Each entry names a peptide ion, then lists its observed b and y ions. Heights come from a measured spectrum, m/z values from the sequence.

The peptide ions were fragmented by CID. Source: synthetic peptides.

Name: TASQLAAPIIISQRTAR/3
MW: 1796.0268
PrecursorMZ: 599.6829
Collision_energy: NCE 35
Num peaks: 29
173.092 1 b2
174.106 1 y3(2+)
175.119 1 y1
260.124 1 b3
316.185 1 y5(2+)
347.204 1 y3
359.701 1 y6(2+)
388.183 2 b4
416.243 1 y7(2+)
501.267 12 b5
503.305 1 y4
572.304 5 b6
577.854 15 y10(2+)
613.372 26 y11(2+)
631.363 1 y5
643.341 2 b7
648.891 100 y12(2+)
705.433 58 y13(2+)
740.394 1 b8
769.462 22 y14(2+)
811.965 1 b16(2+)
812.978 56 y15(2+)
831.480 1 y7
848.497 2 y16(2+)
944.564 1 y8
966.562 1 b10
1079.646 1 b11
1154.700 1 y10
1166.678 1 b12

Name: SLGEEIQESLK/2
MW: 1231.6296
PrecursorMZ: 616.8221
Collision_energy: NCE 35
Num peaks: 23
201.123 13 b2
258.145 5 b3
260.197 3 y2
347.229 11 y3
359.211 3 y6(2+)
387.187 9 b4
423.732 1 y7(2+)
476.271 20 y4
488.253 2 y8(2+)
516.230 23 b5
516.764 23 y9(2+)
573.306 6 y10(2+)
604.330 37 y5
629.314 6 b6
717.414 31 y6
757.373 7 b7
846.457 45 y7
886.415 8 b8
973.447 3 b9
975.499 9 y8
1032.521 100 y9
1086.531 4 b10
1145.605 1 y10

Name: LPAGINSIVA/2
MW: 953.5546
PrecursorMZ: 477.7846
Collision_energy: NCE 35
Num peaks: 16
189.123 5 y2
211.144 32 b2
282.181 1 b3
302.207 1 y3
339.203 1 b4
389.239 3 y4
452.287 2 b5
503.282 5 y5
566.330 1 b6
616.366 10 y6
653.362 3 b7
673.388 1 y7
744.425 100 y8
766.446 11 b8
841.478 30 y9
865.514 8 b9

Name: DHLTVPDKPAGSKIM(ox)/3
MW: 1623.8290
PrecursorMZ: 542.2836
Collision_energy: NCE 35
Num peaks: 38
166.053 2 y1
204.120 1 y3(2+)
234.116 1 b4(2+)
253.093 36 b2
276.147 1 y5(2+)
279.137 3 y2
332.177 1 b6(2+)
360.191 84 y7(2+)
366.177 31 b3
407.232 2 y3
424.239 23 y8(2+)
453.738 2 b8(2+)
467.225 9 b4
481.752 2 y9(2+)
494.264 4 y4
502.264 4 b9(2+)
530.279 51 y10(2+)
551.286 16 y5
566.293 22 b5
579.813 21 y11(2+)
609.809 1 b12(2+)
622.323 18 y6
630.337 46 y12(2+)
663.346 2 b6
673.857 2 b13(2+)
686.879 100 y13(2+)
719.376 67 y7
730.399 7 b14(2+)
755.408 1 y14(2+)
778.373 12 b7
847.471 1 y8
906.468 8 b8
962.498 1 y9
1059.550 4 y10
1074.558 1 b10
1131.579 1 b11
1158.619 1 y11
1218.611 1 b12

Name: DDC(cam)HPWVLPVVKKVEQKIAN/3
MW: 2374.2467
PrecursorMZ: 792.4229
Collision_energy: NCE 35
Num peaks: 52
223.142 1 y4(2+)
231.061 1 b2
287.171 1 y5(2+)
313.105 1 b5(2+)
317.182 1 y3
391.092 3 b3
401.227 1 y7(2+)
406.145 1 b6(2+)
445.277 3 y4
455.679 1 b7(2+)
465.274 5 y8(2+)
512.221 3 b8(2+)
528.151 17 b4
529.322 6 y9(2+)
560.748 4 b9(2+)
573.336 6 y5
578.856 3 y10(2+)
625.203 3 b5
628.390 3 y11(2+)
659.816 3 b11(2+)
676.917 9 y12(2+)
702.378 6 y6
733.459 6 y13(2+)
782.993 9 y14(2+)
801.446 6 y7
811.283 3 b6
837.445 9 b14(2+)
876.033 3 y15(2+)
901.967 20 b15(2+)
910.351 11 b7
924.559 100 y16(2+)
929.541 14 y8
965.996 10 b16(2+)
993.088 8 y17(2+)
1023.435 19 b8
1030.043 7 b17(2+)
1057.636 6 y9
1120.488 1 b9
1122.104 7 b19(2+)
1130.617 1 y19(2+)
1156.705 2 y10
1219.556 6 b10
1255.773 1 y11
1318.625 9 b11
1352.826 4 y12
1446.720 3 b12
1465.910 1 y13
1564.979 1 y14
1574.815 1 b13
1673.883 1 b14
1751.058 1 y15
1802.926 1 b15

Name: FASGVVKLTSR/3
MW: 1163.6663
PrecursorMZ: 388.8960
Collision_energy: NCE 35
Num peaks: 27
175.119 1 y1
182.103 1 y3(2+)
219.113 17 b2
238.645 1 y4(2+)
262.151 1 y2
302.692 2 y5(2+)
306.145 1 b3
345.203 1 b7(2+)
352.227 2 y6(2+)
363.166 3 b4
363.199 3 y3
401.745 1 b8(2+)
401.761 1 y7(2+)
430.272 6 y8(2+)
452.269 1 b9(2+)
462.235 1 b5
473.788 100 y9(2+)
476.283 4 y4
495.785 1 b10(2+)
509.306 42 y10(2+)
561.303 1 b6
604.378 1 y5
689.398 1 b7
703.446 1 y6
802.482 1 b8
802.515 1 y7
859.536 1 y8

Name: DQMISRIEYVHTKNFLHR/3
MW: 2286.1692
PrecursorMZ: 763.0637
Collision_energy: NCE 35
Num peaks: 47
244.093 8 b2
312.178 7 y2
366.179 1 b6(2+)
375.133 8 b3
407.738 2 y6(2+)
425.262 7 y3
458.262 12 y7(2+)
487.242 6 b8(2+)
488.217 5 b4
526.791 23 y8(2+)
568.774 8 b9(2+)
572.330 22 y4
575.249 3 b5
576.325 10 y9(2+)
618.308 7 b10(2+)
657.857 27 y10(2+)
686.373 100 y5
686.838 100 b11(2+)
731.350 32 b6
737.361 61 b12(2+)
778.920 5 y12(2+)
801.409 18 b13(2+)
814.468 63 y6
844.435 11 b7
856.971 7 y13(2+)
858.430 14 b14(2+)
900.487 29 y14(2+)
915.516 92 y7
931.965 8 b15(2+)
957.029 32 y15(2+)
973.477 49 b8
988.507 17 b16(2+)
1022.549 40 y16(2+)
1052.575 34 y8
1057.036 78 b17(2+)
1086.578 4 y17(2+)
1136.541 30 b9
1151.643 4 y9
1235.609 82 b10
1314.707 2 y10
1372.668 8 b11
1443.749 1 y11
1473.715 2 b12
1556.833 1 y12
1601.810 1 b13
1715.853 1 b14
1976.006 1 b16

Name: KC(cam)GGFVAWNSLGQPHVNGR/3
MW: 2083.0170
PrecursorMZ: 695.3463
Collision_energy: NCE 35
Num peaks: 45
202.092 1 b4(2+)
232.140 1 y2
289.133 4 b2
291.659 5 y5(2+)
325.160 4 b6(2+)
340.185 27 y6(2+)
346.154 18 b3
346.183 18 y3
404.215 6 y7(2+)
432.725 22 y8(2+)
445.252 21 y4
489.267 24 y9(2+)
510.740 5 b9(2+)
532.783 18 y10(2+)
550.244 23 b5
554.256 16 b10(2+)
582.311 28 y5
589.805 17 y11(2+)
639.308 22 b12(2+)
649.313 27 b6
679.363 100 y6
703.338 4 b13(2+)
718.363 5 y13(2+)
720.350 22 b7
767.897 4 y14(2+)
807.422 31 y7
820.394 19 b15(2+)
841.432 12 y15(2+)
864.443 76 y8
869.928 20 b16(2+)
869.942 20 y16(2+)
898.453 32 y17(2+)
906.429 22 b8
955.460 13 b18(2+)
977.528 33 y9
978.468 89 y18(2+)
1020.472 15 b9
1064.560 15 y10
1107.504 10 b10
1178.603 7 y11
1220.588 11 b11
1277.609 7 b12
1364.682 1 y12
1405.668 9 b13
1534.787 1 y14

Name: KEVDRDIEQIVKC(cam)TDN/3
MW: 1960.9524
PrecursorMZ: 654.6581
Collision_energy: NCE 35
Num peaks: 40
248.088 1 y2
258.145 3 b2
314.674 2 b5(2+)
319.134 1 y5(2+)
349.135 2 y3
357.213 3 b3
372.188 13 b6(2+)
425.210 4 y7(2+)
428.730 7 b7(2+)
472.240 8 b4
489.240 4 y8(2+)
493.251 27 b8(2+)
509.166 10 y4
557.280 45 b9(2+)
613.822 54 b10(2+)
628.341 10 b5
637.261 88 y5
663.357 39 b11(2+)
727.404 11 b12(2+)
736.329 42 y6
743.368 10 b6
745.867 17 y12(2+)
803.380 13 y13(2+)
807.419 10 b13(2+)
849.413 25 y7
852.915 33 y14(2+)
856.452 12 b7
857.943 15 b14(2+)
915.457 61 b15(2+)
917.436 100 y15(2+)
977.472 7 y8
985.495 9 b8
1106.515 2 y9
1113.553 4 b9
1219.599 3 y10
1226.638 1 b10
1325.706 5 b11
1334.626 1 y11
1453.801 1 b12
1613.832 1 b13